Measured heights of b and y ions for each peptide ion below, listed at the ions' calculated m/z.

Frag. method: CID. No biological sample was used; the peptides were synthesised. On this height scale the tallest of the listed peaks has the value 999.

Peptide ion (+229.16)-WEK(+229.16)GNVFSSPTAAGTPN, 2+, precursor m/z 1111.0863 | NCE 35
BEGIN PEAKS
416.2495 / 10 (b1)
459.2198 / 10 (y5)
545.2921 / 40 (b2)
703.8953 / 20 (b8(2+))
728.3574 / 70 (y8)
747.4113 / 170 (b9(2+))
795.9377 / 20 (b10(2+))
815.3893 / 20 (y9)
838.9439 / 20 (y15(2+))
846.4615 / 130 (b11(2+))
881.9800 / 500 (b12(2+))
902.4214 / 60 (y10)
903.4652 / 90 (y16(2+))
917.4986 / 789 (b13(2+))
946.0093 / 480 (b14(2+))
959.5715 / 40 (b4)
996.5332 / 999 (b15(2+))
1045.0596 / 190 (b16(2+))
1049.4899 / 30 (y11)
1073.6144 / 80 (b5)
1172.6829 / 100 (b6)
1319.7512 / 120 (b7)
1406.7832 / 100 (b8)
1493.8153 / 210 (b9)
1691.9158 / 30 (b11)
1762.9529 / 50 (b12)
1833.9900 / 20 (b13)
1891.0115 / 20 (b14)
1992.0591 / 30 (b15)
END PEAKS

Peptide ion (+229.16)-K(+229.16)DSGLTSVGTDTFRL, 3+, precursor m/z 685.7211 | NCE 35
BEGIN PEAKS
294.2177 / 17 (b1(2+))
351.7312 / 396 (b2(2+))
395.2472 / 69 (b3(2+))
405.2112 / 17 (y7(2+))
423.7579 / 207 (b4(2+))
480.2999 / 207 (b5(2+))
530.8238 / 207 (b6(2+))
536.3191 / 517 (y4)
574.3398 / 207 (b7(2+))
587.4281 / 17 (b1)
623.8740 / 258 (b8(2+))
633.8381 / 69 (y12(2+))
651.3461 / 52 (y5)
652.3847 / 172 (b9(2+))
702.4550 / 69 (b2)
752.3937 / 69 (y6)
760.4221 / 999 (b11(2+))
789.4871 / 17 (b3)
809.4152 / 344 (y7)
810.9459 / 190 (b12(2+))
846.5085 / 17 (b4)
884.4801 / 69 (b13(2+))
908.4836 / 103 (y8)
959.5926 / 34 (b5)
995.5156 / 138 (y9)
1096.5634 / 103 (y10)
1266.6688 / 17 (y12)
1353.7009 / 121 (y13)
END PEAKS

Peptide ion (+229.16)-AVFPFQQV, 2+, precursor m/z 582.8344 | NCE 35
BEGIN PEAKS
246.1448 / 244 (y2)
374.2034 / 89 (y3)
400.2757 / 222 (b2)
521.2719 / 44 (y4)
547.3442 / 999 (b3)
618.3246 / 644 (y5)
765.3930 / 133 (y6)
791.4653 / 311 (b5)
919.5239 / 733 (b6)
1047.5825 / 22 (b7)
END PEAKS

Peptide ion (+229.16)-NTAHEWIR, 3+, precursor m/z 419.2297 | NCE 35
BEGIN PEAKS
175.1190 / 120 (y1)
288.2030 / 90 (y2)
327.1821 / 679 (b4(2+))
344.2131 / 20 (b1)
370.6956 / 759 (y5(2+))
391.7034 / 599 (b5(2+))
406.2141 / 30 (y6(2+))
445.2608 / 210 (b2)
456.7379 / 10 (y7(2+))
474.2823 / 609 (y3)
484.7430 / 120 (b6(2+))
516.2979 / 999 (b3)
541.2850 / 60 (b7(2+))
603.3250 / 849 (y4)
653.3568 / 70 (b4)
740.3839 / 180 (y5)
782.3994 / 10 (b5)
END PEAKS

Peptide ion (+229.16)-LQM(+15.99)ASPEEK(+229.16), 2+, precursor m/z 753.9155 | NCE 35
BEGIN PEAKS
343.2543 / 400 (b1)
376.2757 / 799 (y1)
471.3128 / 200 (b2)
505.3183 / 400 (y2)
689.3854 / 200 (b4)
731.4137 / 999 (y4)
776.4174 / 200 (b5)
818.4457 / 400 (y5)
889.4828 / 400 (y6)
1002.5128 / 200 (b7)
1131.5553 / 400 (b8)
1164.5768 / 200 (y8)
END PEAKS

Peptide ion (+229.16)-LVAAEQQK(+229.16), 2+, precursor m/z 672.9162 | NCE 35
BEGIN PEAKS
343.2543 / 709 (b1)
376.2757 / 450 (y1)
381.2214 / 10 (y4(2+))
416.7399 / 20 (y5(2+))
442.3227 / 629 (b2)
501.7927 / 50 (y7(2+))
504.3343 / 300 (y2)
513.3598 / 529 (b3)
584.3969 / 360 (b4)
632.3929 / 549 (y3)
713.4395 / 509 (b5)
761.4355 / 380 (y4)
832.4726 / 569 (y5)
841.4981 / 280 (b6)
903.5097 / 999 (y6)
969.5566 / 290 (b7)
1002.5781 / 959 (y7)
END PEAKS

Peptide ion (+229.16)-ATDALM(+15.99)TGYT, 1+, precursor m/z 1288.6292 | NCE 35
BEGIN PEAKS
402.2550 / 30 (b2)
517.2819 / 739 (b3)
588.2334 / 330 (y5)
701.3174 / 659 (y6)
848.4385 / 310 (b6)
949.4862 / 220 (b7)
988.4292 / 80 (y9)
1006.5077 / 260 (b8)
1169.5710 / 999 (b9)
END PEAKS